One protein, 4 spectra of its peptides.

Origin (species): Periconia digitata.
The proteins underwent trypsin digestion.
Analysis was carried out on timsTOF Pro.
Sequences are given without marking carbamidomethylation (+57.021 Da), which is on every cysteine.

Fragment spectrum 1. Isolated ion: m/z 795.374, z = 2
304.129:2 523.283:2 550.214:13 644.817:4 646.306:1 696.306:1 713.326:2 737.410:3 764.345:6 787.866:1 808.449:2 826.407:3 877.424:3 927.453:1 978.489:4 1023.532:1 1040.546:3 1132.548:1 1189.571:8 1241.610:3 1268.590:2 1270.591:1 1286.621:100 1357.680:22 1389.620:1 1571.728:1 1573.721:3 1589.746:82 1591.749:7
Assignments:
* 1286.62 = y(11)
* 1589.75 = parent
* 1357.68 = y(12)
* 550.21 = y(4)
* 1189.57 = y(10)
* 764.35 = y(6)
* 978.49 = y(8)
* 877.42 = y(7)
* 1040.55 = b(10)
* 826.41 = b(8)
* 713.33 = b(7)
* 1268.59 = y(11)-H2O
* 523.28 = internal PPNTI
* 304.13 = b(3)
* 927.45 = b(9)
* 696.31 = b(7)-NH3
Candidates:
1. TMAPPNTITIPCHH (confidence 0.99)

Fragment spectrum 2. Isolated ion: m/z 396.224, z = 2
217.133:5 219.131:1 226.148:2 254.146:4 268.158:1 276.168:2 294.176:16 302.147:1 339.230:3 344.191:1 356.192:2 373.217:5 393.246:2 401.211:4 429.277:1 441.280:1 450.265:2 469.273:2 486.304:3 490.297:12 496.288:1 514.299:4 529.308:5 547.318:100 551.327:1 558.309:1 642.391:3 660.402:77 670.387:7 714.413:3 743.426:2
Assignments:
* 547.32 = y(5)
* 660.40 = y(6)
* 294.18 = y(2)
* 490.30 = y(4)
* 217.13 = a(2)
* 254.15 = internal GPV
* 401.21 = internal GPVF
* 276.17 = y(2)-H2O
* 393.25 = y(3)
* 302.15 = b(3)
* 344.19 = internal PVF
Candidates:
1. MLGPVFK (confidence 0.99)

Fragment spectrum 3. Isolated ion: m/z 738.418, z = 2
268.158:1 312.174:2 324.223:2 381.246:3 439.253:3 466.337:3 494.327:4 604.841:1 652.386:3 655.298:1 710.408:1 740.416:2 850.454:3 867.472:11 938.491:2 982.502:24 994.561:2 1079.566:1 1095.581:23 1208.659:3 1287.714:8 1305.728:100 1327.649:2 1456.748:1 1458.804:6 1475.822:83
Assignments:
* 1305.73 = y(11)
* 1475.82 = parent
* 982.50 = y(8)
* 1095.58 = y(9)
* 867.47 = y(7)
* 1287.71 = y(11)-H2O
* 494.33 = b(5)
* 1208.66 = y(10)
* 439.25 = internal PILD
* 381.25 = b(4)
* 652.39 = y(5)
* 466.34 = a(5)
* 850.45 = y(7)-NH3
* 312.17 = y(2)
* 938.49 = b(9)
* 324.22 = internal LPI
* 604.84 = y(10)^2
* 268.16 = b(3)
Candidates:
1. GLPILDQSNLLHR (confidence 0.99)

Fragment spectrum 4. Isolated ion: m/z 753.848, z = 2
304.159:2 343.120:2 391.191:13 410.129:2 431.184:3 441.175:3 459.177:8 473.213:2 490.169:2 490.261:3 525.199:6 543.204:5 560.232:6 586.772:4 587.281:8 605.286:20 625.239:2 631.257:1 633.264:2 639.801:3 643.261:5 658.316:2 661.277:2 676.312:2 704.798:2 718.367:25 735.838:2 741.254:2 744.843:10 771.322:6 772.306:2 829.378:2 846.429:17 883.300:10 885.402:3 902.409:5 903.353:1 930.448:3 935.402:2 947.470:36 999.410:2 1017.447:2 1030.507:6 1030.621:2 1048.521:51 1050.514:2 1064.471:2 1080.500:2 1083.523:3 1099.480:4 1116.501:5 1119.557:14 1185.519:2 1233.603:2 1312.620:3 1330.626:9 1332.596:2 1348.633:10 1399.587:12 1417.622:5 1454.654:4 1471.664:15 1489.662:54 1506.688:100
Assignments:
* 1506.69 = parent
* 1048.52 = y(9)
* 947.47 = y(8)
* 718.37 = y(6)
* 605.29 = y(5)
* 846.43 = y(7)
* 1119.56 = y(10)
* 391.19 = y(3)
* 744.84 = parent-H2O^2
* 1348.63 = y(12)
* 1330.63 = y(12)-H2O
* 587.28 = y(5)-H2O
* 459.18 = b(5)
* 560.23 = b(6)
* 771.32 = b(8)-H2O
* 1030.51 = y(9)-H2O
* 1116.50 = b(11)
* 643.26 = b(7)-H2O
* 543.20 = b(6)-NH3
* 902.41 = b(9)
* 1099.48 = b(11)-NH3
* 431.18 = a(5)
* 885.40 = b(9)-NH3
* 441.18 = b(5)-H2O
* 930.45 = y(8)-NH3
* 490.26 = y(4)
* 1332.60 = b(13)
* 1017.45 = b(10)
* 1233.60 = y(11)
* 304.16 = y(2)
* 661.28 = b(7)
* 1185.52 = b(12)-H2O
* 772.31 = b(8)-NH3
Candidates:
1. SADNATTQIDVSER (confidence 0.99)

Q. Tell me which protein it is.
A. Translation initiation factor 5A-like N-terminal domain-containing protein (PDIGIT_LOCUS13997, A0A9W4UTE0).

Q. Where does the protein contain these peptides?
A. SADNATTQIDVSER (184-197), TMAPPNTITIPCHH (368-381), MLGPVFK (440-446), GLPILDQSNLLHR (471-483).

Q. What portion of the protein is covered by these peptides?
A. 48 of 519 residues; coverage 9%.